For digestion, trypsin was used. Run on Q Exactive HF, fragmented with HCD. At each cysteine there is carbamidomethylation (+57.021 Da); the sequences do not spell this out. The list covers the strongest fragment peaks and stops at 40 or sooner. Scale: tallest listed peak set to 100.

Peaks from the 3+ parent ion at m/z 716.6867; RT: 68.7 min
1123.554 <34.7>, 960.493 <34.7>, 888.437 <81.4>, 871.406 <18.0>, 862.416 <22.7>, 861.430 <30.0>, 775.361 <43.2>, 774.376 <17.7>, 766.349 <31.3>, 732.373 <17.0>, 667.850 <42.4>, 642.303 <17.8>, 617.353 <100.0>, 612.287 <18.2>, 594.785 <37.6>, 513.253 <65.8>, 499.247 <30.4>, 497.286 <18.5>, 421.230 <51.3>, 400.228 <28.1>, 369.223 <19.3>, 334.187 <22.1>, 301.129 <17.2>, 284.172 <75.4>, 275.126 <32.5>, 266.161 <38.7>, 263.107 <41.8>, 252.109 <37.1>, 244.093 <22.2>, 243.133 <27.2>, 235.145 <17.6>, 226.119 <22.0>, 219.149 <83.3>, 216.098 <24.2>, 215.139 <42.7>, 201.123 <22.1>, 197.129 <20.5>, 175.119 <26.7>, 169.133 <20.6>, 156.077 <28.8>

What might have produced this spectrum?
FVNHNYLHYVEDPVHHK
Confidence in the match: 0.99

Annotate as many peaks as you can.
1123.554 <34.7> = y9, 960.493 <34.7> = y8, 888.437 <81.4> = b7, 871.406 <18.0> = b7-NH3, 862.416 <22.7> = ?, 861.430 <30.0> = y7, 775.361 <43.2> = b6, 774.376 <17.7> = ?, 766.349 <31.3> = b12²⁺, 732.373 <17.0> = y6, 667.850 <42.4> = ?, 642.303 <17.8> = ?, 617.353 <100.0> = y5, 612.287 <18.2> = b5, 594.785 <37.6> = b9²⁺, 513.253 <65.8> = b8²⁺, 499.247 <30.4> = ?, 497.286 <18.5> = ?, 421.230 <51.3> = y3, 400.228 <28.1> = ?, 369.223 <19.3> = ?, 334.187 <22.1> = internal PVH, 301.129 <17.2> = internal HY, 284.172 <75.4> = y2, 275.126 <32.5> = internal HH, 266.161 <38.7> = y2-H2O, 263.107 <41.8> = ?, 252.109 <37.1> = internal NH, 244.093 <22.2> = ?, 243.133 <27.2> = ?, 235.145 <17.6> = ?, 226.119 <22.0> = ?, 219.149 <83.3> = a2, 216.098 <24.2> = ?, 215.139 <42.7> = ?, 201.123 <22.1> = ?, 197.129 <20.5> = internal PV, 175.119 <26.7> = ?, 169.133 <20.6> = internal PV-CO, 156.077 <28.8> = ?

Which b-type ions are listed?
b5, b6, b7, b8, b9 and b12.